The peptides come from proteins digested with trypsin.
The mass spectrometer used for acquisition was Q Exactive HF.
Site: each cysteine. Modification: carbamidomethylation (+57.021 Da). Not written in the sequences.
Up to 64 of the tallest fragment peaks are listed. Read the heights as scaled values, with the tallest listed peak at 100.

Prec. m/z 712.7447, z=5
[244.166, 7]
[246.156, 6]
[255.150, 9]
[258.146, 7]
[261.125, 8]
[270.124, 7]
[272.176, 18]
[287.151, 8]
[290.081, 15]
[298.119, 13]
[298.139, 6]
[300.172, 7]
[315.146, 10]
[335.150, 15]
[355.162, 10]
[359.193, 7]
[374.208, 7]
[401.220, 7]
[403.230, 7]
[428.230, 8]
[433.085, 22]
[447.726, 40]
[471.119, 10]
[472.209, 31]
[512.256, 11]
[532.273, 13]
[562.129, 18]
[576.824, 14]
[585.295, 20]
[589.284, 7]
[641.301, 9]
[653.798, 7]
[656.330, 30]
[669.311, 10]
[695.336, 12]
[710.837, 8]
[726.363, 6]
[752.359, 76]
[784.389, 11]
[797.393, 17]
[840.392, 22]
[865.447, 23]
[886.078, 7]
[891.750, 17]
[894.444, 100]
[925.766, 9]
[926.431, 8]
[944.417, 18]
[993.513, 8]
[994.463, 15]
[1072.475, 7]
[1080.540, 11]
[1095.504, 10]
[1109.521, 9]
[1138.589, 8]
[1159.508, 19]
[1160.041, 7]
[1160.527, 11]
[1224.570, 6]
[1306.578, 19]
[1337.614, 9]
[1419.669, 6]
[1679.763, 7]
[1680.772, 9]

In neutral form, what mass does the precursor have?
It comes to 3558.687 Da, via (m/z − 1.00728) × 5.

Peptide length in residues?
It contains 30 residues.

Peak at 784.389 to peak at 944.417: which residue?
The peaks are 160.028 apart, matching cysteine (C) with carbamidomethylation with residue mass 160.031.

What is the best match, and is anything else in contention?
SSALQWLTPEQTSGKEHPYLFSQCQAIHCR, 0.99

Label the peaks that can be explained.
335.150 is y2; 355.162 is int PEQ; 359.193 is b4; 374.208 is int PYL; 401.220 is int WLT; 428.230 is int LQW; 472.209 is y3; 585.295 is y4; 653.798 is y10++; 656.330 is y5; 695.336 is y29^5; 784.389 is y6; 840.392 is y13++; 891.750 is y22+++; 944.417 is y7; 1072.475 is y8; 1109.521 is y18++; 1159.508 is y9; 1160.041 is y19++; 1306.578 is y10; 1419.669 is y11